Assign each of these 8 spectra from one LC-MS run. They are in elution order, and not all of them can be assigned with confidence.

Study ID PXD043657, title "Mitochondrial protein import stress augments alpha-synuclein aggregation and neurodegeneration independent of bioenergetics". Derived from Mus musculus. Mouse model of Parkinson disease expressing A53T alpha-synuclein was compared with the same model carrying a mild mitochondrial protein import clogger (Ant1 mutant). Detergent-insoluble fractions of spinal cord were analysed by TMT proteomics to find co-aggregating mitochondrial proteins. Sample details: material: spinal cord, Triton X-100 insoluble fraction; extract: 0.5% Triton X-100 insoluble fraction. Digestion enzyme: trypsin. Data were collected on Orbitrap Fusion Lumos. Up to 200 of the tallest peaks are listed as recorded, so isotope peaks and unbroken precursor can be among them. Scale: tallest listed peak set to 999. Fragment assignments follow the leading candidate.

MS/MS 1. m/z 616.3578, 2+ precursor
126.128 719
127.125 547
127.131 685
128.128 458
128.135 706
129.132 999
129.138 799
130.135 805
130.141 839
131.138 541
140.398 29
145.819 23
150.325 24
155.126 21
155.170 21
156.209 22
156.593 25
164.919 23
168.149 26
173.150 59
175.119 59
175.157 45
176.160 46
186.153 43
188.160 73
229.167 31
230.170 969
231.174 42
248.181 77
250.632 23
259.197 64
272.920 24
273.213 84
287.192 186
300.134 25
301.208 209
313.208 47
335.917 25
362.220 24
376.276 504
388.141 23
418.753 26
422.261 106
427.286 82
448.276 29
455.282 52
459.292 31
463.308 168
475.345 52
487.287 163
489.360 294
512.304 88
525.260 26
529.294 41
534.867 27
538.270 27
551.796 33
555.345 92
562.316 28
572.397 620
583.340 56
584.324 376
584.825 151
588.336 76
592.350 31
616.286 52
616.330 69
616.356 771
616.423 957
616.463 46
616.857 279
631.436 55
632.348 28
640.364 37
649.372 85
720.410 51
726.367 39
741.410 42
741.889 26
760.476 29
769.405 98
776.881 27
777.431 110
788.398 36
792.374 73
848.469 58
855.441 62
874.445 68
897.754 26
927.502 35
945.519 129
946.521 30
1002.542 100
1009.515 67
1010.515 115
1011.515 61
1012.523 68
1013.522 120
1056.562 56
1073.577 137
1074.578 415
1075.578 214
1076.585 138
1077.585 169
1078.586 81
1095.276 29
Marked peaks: 376.276 is y1, 463.308 is y2, 592.350 is y3, 649.372 is y4, 720.410 is y5, 777.431 is y6, 848.469 is y7, 945.519 is y8, 287.192 is b1, 455.282 is b3, 512.304 is b4, 583.340 is b5, 640.364 is b6, 769.405 is b7, 632.348 is y4-NH3, 927.502 is y8-H2O, 259.197 is a1, 427.286 is a3, 555.345 is a5, 741.410 is a7, 616.356 is precursor^2, 230.170 is cleaved tag, 126.128 is reporter, 127.125 is reporter, 127.131 is reporter, 128.128 is reporter, 128.135 is reporter, 129.132 is reporter, 129.138 is reporter, 130.135 is reporter, 130.141 is reporter, 131.138 is reporter, 231.174 is cleaved tag 13C, 616.857 is precursor^2 13C, 946.521 is y8 13C
Peptide matches:
1. [+229.1629]-GPAGAGESK[+229.1629]: high
Modifications: a TMT 6/10/11-plex tag on the N-terminus and a TMT 6/10/11-plex tag on K9; Residues the ladder does not order: none

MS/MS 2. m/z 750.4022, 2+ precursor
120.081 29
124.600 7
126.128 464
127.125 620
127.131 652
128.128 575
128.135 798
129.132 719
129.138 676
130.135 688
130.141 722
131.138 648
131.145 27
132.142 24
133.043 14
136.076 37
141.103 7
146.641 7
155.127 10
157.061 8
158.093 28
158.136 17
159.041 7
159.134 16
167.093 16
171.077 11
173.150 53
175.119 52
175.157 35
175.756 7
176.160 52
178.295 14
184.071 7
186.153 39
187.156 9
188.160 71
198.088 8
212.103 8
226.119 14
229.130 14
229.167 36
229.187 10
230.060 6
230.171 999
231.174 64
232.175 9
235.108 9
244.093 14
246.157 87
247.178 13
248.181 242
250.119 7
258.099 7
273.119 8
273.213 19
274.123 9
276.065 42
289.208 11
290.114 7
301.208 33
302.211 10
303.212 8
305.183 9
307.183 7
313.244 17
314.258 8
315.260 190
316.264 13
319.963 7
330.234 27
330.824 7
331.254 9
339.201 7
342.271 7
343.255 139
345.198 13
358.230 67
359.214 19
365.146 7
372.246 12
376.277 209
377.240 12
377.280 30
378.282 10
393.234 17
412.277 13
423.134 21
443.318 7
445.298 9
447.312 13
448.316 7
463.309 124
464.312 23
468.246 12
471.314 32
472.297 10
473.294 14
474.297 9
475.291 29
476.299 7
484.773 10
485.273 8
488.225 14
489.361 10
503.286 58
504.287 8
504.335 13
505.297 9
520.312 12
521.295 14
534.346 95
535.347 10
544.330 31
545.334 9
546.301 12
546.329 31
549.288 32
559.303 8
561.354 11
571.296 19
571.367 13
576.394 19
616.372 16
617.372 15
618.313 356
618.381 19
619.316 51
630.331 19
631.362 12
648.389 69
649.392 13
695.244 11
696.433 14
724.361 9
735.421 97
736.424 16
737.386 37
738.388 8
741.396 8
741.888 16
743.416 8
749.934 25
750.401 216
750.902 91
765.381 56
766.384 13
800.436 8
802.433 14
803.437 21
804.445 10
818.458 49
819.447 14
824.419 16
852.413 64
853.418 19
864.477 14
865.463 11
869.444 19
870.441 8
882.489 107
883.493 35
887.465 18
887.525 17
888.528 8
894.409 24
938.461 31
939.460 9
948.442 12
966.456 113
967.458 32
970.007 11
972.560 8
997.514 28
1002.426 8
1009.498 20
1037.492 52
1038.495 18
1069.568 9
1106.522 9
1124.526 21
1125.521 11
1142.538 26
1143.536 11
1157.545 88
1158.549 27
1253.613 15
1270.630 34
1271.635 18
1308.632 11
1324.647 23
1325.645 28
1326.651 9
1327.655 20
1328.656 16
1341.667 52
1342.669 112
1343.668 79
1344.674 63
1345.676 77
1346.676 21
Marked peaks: 376.277 is y1, 463.309 is y2, 534.346 is y3, 648.389 is y4, 735.421 is y5, 882.489 is y6, 997.514 is y7, 1157.545 is y8, 343.255 is b1, 503.286 is b2, 618.313 is b3, 765.381 is b4, 852.413 is b5, 966.456 is b6, 1037.492 is b7, 1124.526 is b8, 445.298 is y2-H2O, 631.362 is y4-NH3, 864.477 is y6-H2O, 865.463 is y6-NH3, 948.442 is b6-H2O, 1106.522 is b8-H2O, 315.260 is a1, 475.291 is a2, 737.386 is a4, 824.419 is a5, 938.461 is a6, 1009.498 is a7, 741.396 is precursor-H2O^2, 741.888 is precursor-NH3^2, 750.401 is precursor^2, 273.119 is SNA internal, 423.134 is C[+57.0215]DF internal, 120.081 is Imm-F, 133.043 is Imm-C(cam), 230.171 is cleaved tag, 126.128 is reporter, 127.125 is reporter, 127.131 is reporter, 128.128 is reporter, 128.135 is reporter, 129.132 is reporter, 129.138 is reporter, 130.135 is reporter, 130.141 is reporter, 131.138 is reporter, 131.145 is reporter, 132.142 is reporter 13C, 231.174 is cleaved tag 13C, 232.175 is cleaved tag 13C2, 316.264 is a1 13C, 377.280 is y1 13C, 378.282 is y1 13C2, 464.312 is y2 13C, 504.287 is b2 13C, 535.347 is y3 13C, 619.316 is b3 13C, 649.392 is y4 13C, 736.424 is y5 13C, 738.388 is a4 13C, 750.902 is precursor^2 13C, 766.384 is b4 13C, 853.418 is b5 13C, 883.493 is y6 13C, 939.460 is a6 13C, 967.458 is b6 13C, 1038.495 is b7 13C, 1125.521 is b8 13C, 1158.549 is y8 13C
Peptide matches:
1. [+229.1629]-IC[+57.0215]DFSNASK[+229.1629]: high
Modifications: a TMT 6/10/11-plex tag on the N-terminus, carbamidomethylation on C2 and a TMT 6/10/11-plex tag on K9; Residues the ladder does not order: none

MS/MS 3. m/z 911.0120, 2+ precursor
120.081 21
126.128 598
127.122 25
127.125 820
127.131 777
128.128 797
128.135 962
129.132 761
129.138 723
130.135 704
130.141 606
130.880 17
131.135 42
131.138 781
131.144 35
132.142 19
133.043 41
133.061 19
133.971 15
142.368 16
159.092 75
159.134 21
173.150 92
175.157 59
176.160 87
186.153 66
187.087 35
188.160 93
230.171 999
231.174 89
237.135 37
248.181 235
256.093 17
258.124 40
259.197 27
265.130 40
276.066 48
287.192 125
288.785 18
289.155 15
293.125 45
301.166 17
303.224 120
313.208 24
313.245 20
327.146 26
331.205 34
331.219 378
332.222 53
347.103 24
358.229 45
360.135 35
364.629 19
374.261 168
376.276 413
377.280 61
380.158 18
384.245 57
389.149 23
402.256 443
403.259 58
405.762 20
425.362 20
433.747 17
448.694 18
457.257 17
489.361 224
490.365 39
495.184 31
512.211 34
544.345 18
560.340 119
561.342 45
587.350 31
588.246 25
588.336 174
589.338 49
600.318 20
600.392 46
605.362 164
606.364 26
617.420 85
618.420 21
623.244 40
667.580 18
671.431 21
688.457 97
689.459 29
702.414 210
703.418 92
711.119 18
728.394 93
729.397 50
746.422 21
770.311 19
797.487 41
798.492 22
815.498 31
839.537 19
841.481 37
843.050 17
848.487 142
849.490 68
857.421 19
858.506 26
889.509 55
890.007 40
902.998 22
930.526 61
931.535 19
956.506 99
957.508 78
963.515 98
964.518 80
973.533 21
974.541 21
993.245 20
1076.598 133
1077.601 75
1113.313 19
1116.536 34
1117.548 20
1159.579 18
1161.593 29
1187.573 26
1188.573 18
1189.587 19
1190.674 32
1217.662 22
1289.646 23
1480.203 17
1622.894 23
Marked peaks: 376.276 is y1, 489.361 is y2, 617.420 is y3, 688.457 is y4, 848.487 is y5, 963.515 is y6, 1076.598 is y7, 331.219 is b1, 402.256 is b2, 588.336 is b3, 600.392 is y3-NH3, 671.431 is y4-NH3, 384.245 is b2-H2O, 303.224 is a1, 374.261 is a2, 560.340 is a3, 258.124 is AW internal, 276.066 is DC[+57.0215] internal, 347.103 is DC[+57.0215]A internal, 360.135 is C[+57.0215]AQ internal, 389.149 is LDC[+57.0215] internal, 133.043 is Imm-C(cam), 159.092 is Imm-W, 230.171 is cleaved tag, 126.128 is reporter, 127.122 is reporter, 127.125 is reporter, 127.131 is reporter, 128.128 is reporter, 128.135 is reporter, 129.132 is reporter, 129.138 is reporter, 130.135 is reporter, 130.141 is reporter, 131.135 is reporter, 131.138 is reporter, 131.144 is reporter, 132.142 is reporter 13C, 231.174 is cleaved tag 13C, 332.222 is b1 13C, 377.280 is y1 13C, 403.259 is b2 13C, 490.365 is y2 13C, 561.342 is a3 13C, 589.338 is b3 13C, 618.420 is y3 13C, 689.459 is y4 13C, 849.490 is y5 13C, 964.518 is y6 13C, 1077.601 is y7 13C
Peptide matches:
1. [+229.1629]-TAWRLDC[+57.0215]AQLK[+229.1629] isolated at M+1: fairly high
Modifications: a TMT 6/10/11-plex tag on the N-terminus, carbamidomethylation on C7 and a TMT 6/10/11-plex tag on K11; Residues the ladder does not order: none

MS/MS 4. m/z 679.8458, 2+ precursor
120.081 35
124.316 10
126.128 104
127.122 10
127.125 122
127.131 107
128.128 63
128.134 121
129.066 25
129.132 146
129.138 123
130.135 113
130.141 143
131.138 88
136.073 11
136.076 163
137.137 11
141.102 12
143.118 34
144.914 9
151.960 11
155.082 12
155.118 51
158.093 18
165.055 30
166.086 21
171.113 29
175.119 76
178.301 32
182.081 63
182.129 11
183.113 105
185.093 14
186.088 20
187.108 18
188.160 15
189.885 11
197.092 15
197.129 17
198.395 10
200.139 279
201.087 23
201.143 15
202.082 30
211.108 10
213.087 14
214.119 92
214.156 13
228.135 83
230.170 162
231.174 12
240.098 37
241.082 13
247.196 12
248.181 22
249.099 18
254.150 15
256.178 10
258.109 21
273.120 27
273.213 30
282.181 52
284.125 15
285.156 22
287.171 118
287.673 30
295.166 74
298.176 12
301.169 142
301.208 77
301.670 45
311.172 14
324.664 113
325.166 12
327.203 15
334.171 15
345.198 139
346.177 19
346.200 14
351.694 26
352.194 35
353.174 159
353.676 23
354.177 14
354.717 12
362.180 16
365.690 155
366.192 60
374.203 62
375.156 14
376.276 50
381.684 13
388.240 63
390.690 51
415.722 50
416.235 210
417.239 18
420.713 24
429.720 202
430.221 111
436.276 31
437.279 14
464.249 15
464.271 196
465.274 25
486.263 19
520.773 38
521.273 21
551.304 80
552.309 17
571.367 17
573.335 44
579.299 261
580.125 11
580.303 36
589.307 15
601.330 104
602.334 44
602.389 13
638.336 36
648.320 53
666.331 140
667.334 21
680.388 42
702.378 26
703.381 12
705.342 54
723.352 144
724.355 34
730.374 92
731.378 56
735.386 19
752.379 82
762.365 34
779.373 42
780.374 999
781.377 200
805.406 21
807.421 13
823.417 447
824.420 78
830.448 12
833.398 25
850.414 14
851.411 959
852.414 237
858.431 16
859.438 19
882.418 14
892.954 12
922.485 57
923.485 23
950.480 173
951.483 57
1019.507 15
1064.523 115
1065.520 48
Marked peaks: 182.081 is y1, 295.166 is y2, 345.198 is b1, 416.235 is b2, 579.299 is b3, 666.331 is b4, 723.352 is b5, 780.374 is b6, 851.411 is b7, 950.480 is b8, 1064.523 is b9, 648.320 is b4-H2O, 705.342 is b5-H2O, 762.365 is b6-H2O, 833.398 is b7-H2O, 388.240 is a2, 551.304 is a3, 638.336 is a4, 752.379 is a6, 823.417 is a7, 922.485 is a8, 129.066 is GA internal, 143.118 is AV-CO internal, 171.113 is AV internal, 186.088 is GGA internal, 200.139 is NL-CO internal, 202.082 is SGG internal, 214.119 is VN internal, 228.135 is NL internal, 273.120 is SGGA internal, 285.156 is AVN internal, 327.203 is VNL internal, 136.076 is Imm-Y, 230.170 is cleaved tag, 126.128 is reporter, 127.122 is reporter, 127.125 is reporter, 127.131 is reporter, 128.128 is reporter, 128.134 is reporter, 129.132 is reporter, 129.138 is reporter, 130.135 is reporter, 130.141 is reporter, 131.138 is reporter, 201.143 is NL-CO internal 13C, 231.174 is cleaved tag 13C, 346.200 is b1 13C, 417.239 is b2 13C, 552.309 is a3 13C, 580.303 is b3 13C, 667.334 is b4 13C, 724.355 is b5 13C, 781.377 is b6 13C, 824.420 is a7 13C, 852.414 is b7 13C, 923.485 is a8 13C, 951.483 is b8 13C, 1065.520 is b9 13C
Peptide matches:
1. [+229.1629]-DAYSGGAVNLY: high
Modifications: a TMT 6/10/11-plex tag on the N-terminus; Residues the ladder does not order: none

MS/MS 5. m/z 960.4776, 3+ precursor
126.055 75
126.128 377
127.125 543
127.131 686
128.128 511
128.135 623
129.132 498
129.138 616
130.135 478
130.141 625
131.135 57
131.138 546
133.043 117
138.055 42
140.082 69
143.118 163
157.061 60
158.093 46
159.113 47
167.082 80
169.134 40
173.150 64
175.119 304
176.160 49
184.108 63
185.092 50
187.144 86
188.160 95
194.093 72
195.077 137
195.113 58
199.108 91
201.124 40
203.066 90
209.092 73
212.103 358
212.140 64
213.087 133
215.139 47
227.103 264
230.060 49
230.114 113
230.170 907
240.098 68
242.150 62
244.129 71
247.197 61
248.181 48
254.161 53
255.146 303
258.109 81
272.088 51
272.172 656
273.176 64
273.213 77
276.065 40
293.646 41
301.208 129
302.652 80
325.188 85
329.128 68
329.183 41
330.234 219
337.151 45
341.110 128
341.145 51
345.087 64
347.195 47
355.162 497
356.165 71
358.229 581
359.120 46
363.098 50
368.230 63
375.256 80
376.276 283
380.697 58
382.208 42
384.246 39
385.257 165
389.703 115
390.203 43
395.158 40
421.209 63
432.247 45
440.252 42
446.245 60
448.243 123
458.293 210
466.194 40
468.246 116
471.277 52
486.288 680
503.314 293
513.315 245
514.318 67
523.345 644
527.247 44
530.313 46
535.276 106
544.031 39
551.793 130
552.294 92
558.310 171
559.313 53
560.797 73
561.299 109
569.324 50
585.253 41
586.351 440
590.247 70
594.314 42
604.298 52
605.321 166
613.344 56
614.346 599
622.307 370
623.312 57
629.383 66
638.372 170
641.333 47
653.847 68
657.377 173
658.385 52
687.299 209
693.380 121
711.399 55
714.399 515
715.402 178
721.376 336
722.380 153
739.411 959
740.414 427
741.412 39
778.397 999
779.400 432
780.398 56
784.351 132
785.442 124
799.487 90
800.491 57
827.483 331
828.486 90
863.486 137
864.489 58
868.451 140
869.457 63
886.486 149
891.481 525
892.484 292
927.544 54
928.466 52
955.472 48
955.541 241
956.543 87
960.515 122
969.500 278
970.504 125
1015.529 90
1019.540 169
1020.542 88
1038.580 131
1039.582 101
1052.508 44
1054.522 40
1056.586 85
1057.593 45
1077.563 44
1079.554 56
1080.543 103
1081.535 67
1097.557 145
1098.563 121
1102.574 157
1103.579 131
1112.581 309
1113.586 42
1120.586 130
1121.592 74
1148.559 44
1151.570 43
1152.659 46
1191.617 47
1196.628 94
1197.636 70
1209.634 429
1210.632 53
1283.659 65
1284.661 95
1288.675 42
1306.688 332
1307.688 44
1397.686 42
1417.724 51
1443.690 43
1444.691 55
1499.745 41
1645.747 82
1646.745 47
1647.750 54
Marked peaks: 175.119 is y1, 272.172 is y2, 385.257 is y3, 513.315 is y4, 739.411 is y6, 868.451 is y7, 969.500 is y8, 1097.557 is y9, 1196.628 is y10, 1283.659 is y11, 1443.690 is y12, 1645.747 is y14, 301.208 is b1, 448.243 is b2, 535.276 is b3, 622.307 is b4, 721.376 is b5, 778.397 is b6, 891.481 is b7, 1019.540 is b8, 1120.586 is b9, 158.093 is y1-NH3, 254.161 is y2-H2O, 255.146 is y2-NH3, 368.230 is y3-NH3, 1079.554 is y9-H2O, 1080.543 is y9-NH3, 384.246 is b2-CH4SO, 471.277 is b3-CH4SO, 558.310 is b4-CH4SO, 604.298 is b4-H2O, 657.377 is b5-CH4SO, 714.399 is b6-CH4SO, 827.483 is b7-CH4SO, 955.541 is b8-CH4SO, 1056.586 is b9-CH4SO, 1102.574 is b9-H2O, 1417.724 is b12-H2O, 273.213 is a1, 594.314 is a4, 693.380 is a5, 863.486 is a7, 244.129 is SVG internal, 329.183 is VQT internal, 337.151 is PEQ-H2O internal, 345.087 is SDC[+57.0215]-H2O internal, 355.162 is PEQ internal, 363.098 is SDC[+57.0215] internal, 468.246 is PEQL internal, 133.043 is Imm-C(cam), 230.170 is cleaved tag, 126.128 is reporter, 127.125 is reporter, 127.131 is reporter, 128.128 is reporter, 128.135 is reporter, 129.132 is reporter, 129.138 is reporter, 130.135 is reporter, 130.141 is reporter, 131.135 is reporter, 131.138 is reporter, 273.176 is y2 13C, 356.165 is PEQ internal 13C, 514.318 is y4 13C, 559.313 is b4-CH4SO 13C, 623.312 is b4 13C, 658.385 is b5-CH4SO 13C, 715.402 is b6-CH4SO 13C, 722.380 is b5 13C, 740.414 is y6 13C, 741.412 is y6 13C2, 779.400 is b6 13C, 780.398 is b6 13C2, 828.486 is b7-CH4SO 13C, 864.489 is a7 13C, 869.457 is y7 13C, 892.484 is b7 13C, 956.543 is b8-CH4SO 13C, 970.504 is y8 13C, 1020.542 is b8 13C, 1057.593 is b9-CH4SO 13C, 1098.563 is y9 13C, 1103.579 is b9-H2O 13C, 1121.592 is b9 13C, 1197.636 is y10 13C, 1284.661 is y11 13C, 1444.691 is y12 13C, 1646.745 is y14 13C, 1647.750 is y14 13C2
Peptide matches:
1. [+229.1629]-AM[+15.9949]SSVGIQTISDC[+57.0215]SVQTEPEQLPR isolated at M+1: high
Modifications: a TMT 6/10/11-plex tag on the N-terminus, oxidation on M2 and carbamidomethylation on C13; Residues the ladder does not order: S11-D12, P19-E20

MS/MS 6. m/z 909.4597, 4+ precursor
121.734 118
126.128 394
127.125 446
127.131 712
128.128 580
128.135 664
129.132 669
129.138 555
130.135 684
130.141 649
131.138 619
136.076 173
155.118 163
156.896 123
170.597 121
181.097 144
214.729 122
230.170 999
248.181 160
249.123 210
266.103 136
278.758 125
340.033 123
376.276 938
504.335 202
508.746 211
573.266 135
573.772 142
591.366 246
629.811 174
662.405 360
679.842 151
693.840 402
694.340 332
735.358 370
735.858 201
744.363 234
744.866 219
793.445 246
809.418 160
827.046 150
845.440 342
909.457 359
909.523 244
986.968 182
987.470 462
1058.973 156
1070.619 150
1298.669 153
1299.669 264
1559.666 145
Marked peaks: 376.276 is y1, 504.335 is y2, 591.366 is y3, 662.405 is y4, 793.445 is y5, 508.746 is b7^2, 573.266 is b8^2, 629.811 is b9^2, 693.840 is b10^2, 744.363 is b11^2, 986.968 is b15^2, 735.358 is b11-H2O^2, 230.170 is cleaved tag, 126.128 is reporter, 127.125 is reporter, 127.131 is reporter, 128.128 is reporter, 128.135 is reporter, 129.132 is reporter, 129.138 is reporter, 130.135 is reporter, 130.141 is reporter, 131.138 is reporter, 573.772 is b8^2 13C, 694.340 is b10^2 13C, 735.858 is b11-H2O^2 13C, 744.866 is b11^2 13C, 987.470 is b15^2 13C
Peptide matches:
1. [+229.1629]-DRPSESDELQTIQEDPTAASGGLDVMASQK[+229.1629] isolated at M+1: fairly high
Modifications: a TMT 6/10/11-plex tag on the N-terminus and a TMT 6/10/11-plex tag on K30; Residues the ladder does not order: D1-D7, I12-D15, P16-V25

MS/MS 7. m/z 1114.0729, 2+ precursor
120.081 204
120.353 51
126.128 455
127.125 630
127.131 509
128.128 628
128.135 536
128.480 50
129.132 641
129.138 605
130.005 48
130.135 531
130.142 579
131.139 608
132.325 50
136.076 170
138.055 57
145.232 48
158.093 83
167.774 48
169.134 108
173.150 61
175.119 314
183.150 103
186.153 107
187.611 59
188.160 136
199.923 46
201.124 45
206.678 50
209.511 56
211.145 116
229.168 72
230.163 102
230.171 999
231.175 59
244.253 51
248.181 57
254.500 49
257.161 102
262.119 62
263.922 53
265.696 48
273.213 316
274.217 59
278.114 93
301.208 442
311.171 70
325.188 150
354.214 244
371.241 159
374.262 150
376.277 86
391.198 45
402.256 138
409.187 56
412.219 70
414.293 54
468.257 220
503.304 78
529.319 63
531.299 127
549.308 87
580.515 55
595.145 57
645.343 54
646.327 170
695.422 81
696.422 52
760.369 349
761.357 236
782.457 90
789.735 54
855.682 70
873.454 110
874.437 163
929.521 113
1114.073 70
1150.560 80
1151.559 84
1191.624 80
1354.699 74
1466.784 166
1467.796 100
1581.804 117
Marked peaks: 175.119 is y1, 371.241 is y3, 695.422 is y6, 782.457 is y7, 929.521 is y8, 1466.784 is y12, 1581.804 is y13, 301.208 is b1, 402.256 is b2, 531.299 is b3, 646.327 is b4, 761.357 is b5, 874.437 is b6, 158.093 is y1-NH3, 257.161 is y2-NH3, 354.214 is y3-NH3, 468.257 is y4-NH3, 273.213 is a1, 374.262 is a2, 503.304 is a3, 1114.073 is precursor^2, 183.150 is PL-CO internal, 211.145 is PL internal, 262.119 is NF internal, 278.114 is YN internal, 311.171 is NPV internal, 325.188 is PLN internal, 391.198 is IYN internal, 409.187 is NFF internal, 412.219 is SPLN internal, 120.081 is Imm-F, 136.076 is Imm-Y, 230.171 is cleaved tag, 126.128 is reporter, 127.125 is reporter, 127.131 is reporter, 128.128 is reporter, 128.135 is reporter, 129.132 is reporter, 129.138 is reporter, 130.135 is reporter, 130.142 is reporter, 131.139 is reporter, 231.175 is cleaved tag 13C, 274.217 is a1 13C, 696.422 is y6 13C, 1467.796 is y12 13C
Peptide matches:
1. [+229.1629]-ATEN[+0.9840]DIYNFFSPLNPVR: low
2. [+229.1629]-ATENDIYNFFSPLNPVR isolated at M+1: very low
The extra dalton could be deamidation or an isotope peak.

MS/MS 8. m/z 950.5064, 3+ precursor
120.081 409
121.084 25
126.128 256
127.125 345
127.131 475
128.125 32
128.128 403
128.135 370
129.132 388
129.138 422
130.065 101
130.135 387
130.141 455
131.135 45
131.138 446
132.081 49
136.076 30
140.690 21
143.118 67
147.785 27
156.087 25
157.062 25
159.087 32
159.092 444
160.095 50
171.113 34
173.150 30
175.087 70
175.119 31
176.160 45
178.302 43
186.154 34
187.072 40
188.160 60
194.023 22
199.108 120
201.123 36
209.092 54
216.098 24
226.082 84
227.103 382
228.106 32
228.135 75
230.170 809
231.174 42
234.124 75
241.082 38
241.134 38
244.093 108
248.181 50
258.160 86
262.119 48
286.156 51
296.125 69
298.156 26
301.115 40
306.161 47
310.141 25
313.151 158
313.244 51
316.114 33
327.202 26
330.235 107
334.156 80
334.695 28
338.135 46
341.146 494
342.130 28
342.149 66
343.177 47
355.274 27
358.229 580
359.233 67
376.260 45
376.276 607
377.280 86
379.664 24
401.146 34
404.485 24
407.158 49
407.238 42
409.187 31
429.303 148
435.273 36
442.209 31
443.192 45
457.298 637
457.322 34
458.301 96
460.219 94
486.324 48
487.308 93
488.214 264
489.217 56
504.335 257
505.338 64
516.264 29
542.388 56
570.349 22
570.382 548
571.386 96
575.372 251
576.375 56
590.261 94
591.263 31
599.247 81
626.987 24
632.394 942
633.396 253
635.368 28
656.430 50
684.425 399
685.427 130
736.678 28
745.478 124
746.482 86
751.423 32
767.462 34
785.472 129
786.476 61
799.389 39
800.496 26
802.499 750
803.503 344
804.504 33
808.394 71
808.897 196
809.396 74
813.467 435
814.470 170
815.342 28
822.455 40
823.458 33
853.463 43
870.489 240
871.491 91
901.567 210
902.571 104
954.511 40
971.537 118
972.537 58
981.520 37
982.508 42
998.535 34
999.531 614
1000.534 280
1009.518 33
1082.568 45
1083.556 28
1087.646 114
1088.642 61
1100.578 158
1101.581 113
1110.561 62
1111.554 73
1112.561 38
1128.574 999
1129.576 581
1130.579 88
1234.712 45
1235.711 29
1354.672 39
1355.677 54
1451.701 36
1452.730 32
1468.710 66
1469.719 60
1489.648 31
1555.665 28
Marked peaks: 376.276 is y1, 504.335 is y2, 575.372 is y3, 632.394 is y4, 745.478 is y5, 802.499 is y6, 901.567 is y7, 1087.646 is y8, 1234.712 is y9, 358.229 is b1, 457.298 is b2, 570.382 is b3, 684.425 is b4, 813.467 is b5, 870.489 is b6, 999.531 is b7, 1128.574 is b8, 1354.672 is b10, 1468.710 is b11, 486.324 is y2-H2O, 487.308 is y2-NH3, 785.472 is y6-NH3, 853.463 is b6-NH3, 981.520 is b7-H2O, 982.508 is b7-NH3, 1110.561 is b8-H2O, 1111.554 is b8-NH3, 330.235 is a1, 429.303 is a2, 542.388 is a3, 656.430 is a4, 971.537 is a7, 1100.578 is a8, 143.118 is GI-CO internal, 171.113 is GI internal, 187.072 is EG internal, 199.108 is EP-CO internal, 209.092 is EP-H2O internal, 216.098 is NE-CO internal, 226.082 is NE-H2O internal, 227.103 is EP internal, 228.135 is IN internal, 234.124 is NF-CO internal, 244.093 is NE internal, 258.160 is WV-CO internal, 262.119 is NF internal, 286.156 is WV internal, 301.115 is NEG internal, 306.161 is FW-CO internal, 316.114 is EGE internal, 327.202 is VIN internal, 334.156 is FW internal, 341.146 is PEN internal, 343.177 is WVG internal, 409.187 is NFF internal, 488.214 is PENF internal, 120.081 is Imm-F, 159.092 is Imm-W, 230.170 is cleaved tag, 126.128 is reporter, 127.125 is reporter, 127.131 is reporter, 128.125 is reporter, 128.128 is reporter, 128.135 is reporter, 129.132 is reporter, 129.138 is reporter, 130.135 is reporter, 130.141 is reporter, 131.135 is reporter, 131.138 is reporter, 121.084 is Imm-F 13C, 160.095 is Imm-W 13C, 228.106 is EP internal 13C, 231.174 is cleaved tag 13C, 342.149 is PEN internal 13C, 359.233 is b1 13C, 377.280 is y1 13C, 458.301 is b2 13C, 489.217 is PENF internal 13C, 505.338 is y2 13C, 571.386 is b3 13C, 576.375 is y3 13C, 633.396 is y4 13C, 685.427 is b4 13C, 746.482 is y5 13C, 786.476 is y6-NH3 13C, 803.503 is y6 13C, 804.504 is y6 13C2, 814.470 is b5 13C, 871.491 is b6 13C, 902.571 is y7 13C, 972.537 is a7 13C, 1000.534 is b7 13C, 1088.642 is y8 13C, 1101.581 is a8 13C, 1112.561 is b8-NH3 13C, 1129.576 is b8 13C, 1130.579 is b8 13C2, 1235.711 is y9 13C, 1355.677 is b10 13C, 1469.719 is b11 13C
Peptide matches:
1. [+229.1629]-QVINEGEEPENFFWVGIGAQK[+229.1629]: high
Modifications: a TMT 6/10/11-plex tag on the N-terminus and a TMT 6/10/11-plex tag on K21; Residues the ladder does not order: P9-E10